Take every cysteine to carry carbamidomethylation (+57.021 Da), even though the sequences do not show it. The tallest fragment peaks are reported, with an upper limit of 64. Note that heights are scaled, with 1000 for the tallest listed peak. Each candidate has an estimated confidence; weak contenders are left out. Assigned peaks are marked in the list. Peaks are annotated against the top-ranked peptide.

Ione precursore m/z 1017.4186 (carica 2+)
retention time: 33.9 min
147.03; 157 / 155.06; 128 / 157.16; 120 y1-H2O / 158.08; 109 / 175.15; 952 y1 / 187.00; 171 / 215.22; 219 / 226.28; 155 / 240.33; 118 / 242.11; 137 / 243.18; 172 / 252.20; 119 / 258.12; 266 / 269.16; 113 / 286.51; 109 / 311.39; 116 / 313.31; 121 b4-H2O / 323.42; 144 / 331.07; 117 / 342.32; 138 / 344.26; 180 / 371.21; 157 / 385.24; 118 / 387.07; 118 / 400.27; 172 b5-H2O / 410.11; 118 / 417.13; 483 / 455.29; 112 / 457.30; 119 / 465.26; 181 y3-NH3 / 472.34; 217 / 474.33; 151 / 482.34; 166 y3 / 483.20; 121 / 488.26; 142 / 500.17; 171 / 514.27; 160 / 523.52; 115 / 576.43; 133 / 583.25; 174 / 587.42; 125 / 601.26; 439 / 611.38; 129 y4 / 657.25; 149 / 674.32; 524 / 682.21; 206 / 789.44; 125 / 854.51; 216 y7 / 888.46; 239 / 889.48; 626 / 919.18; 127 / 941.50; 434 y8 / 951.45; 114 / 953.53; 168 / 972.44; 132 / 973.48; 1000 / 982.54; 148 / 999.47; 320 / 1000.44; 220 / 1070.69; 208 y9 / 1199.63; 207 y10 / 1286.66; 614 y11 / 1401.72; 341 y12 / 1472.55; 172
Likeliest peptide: ATGTSSGAN(deam)SEESTAAEFCR
Est. probability: 40%

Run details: Origin (species): Homo sapiens. The sample was digested using trypsin. Recorded with HCD fragmentation (instrument: Q Exactive HF). Fragment tolerance: 0.5 m/z.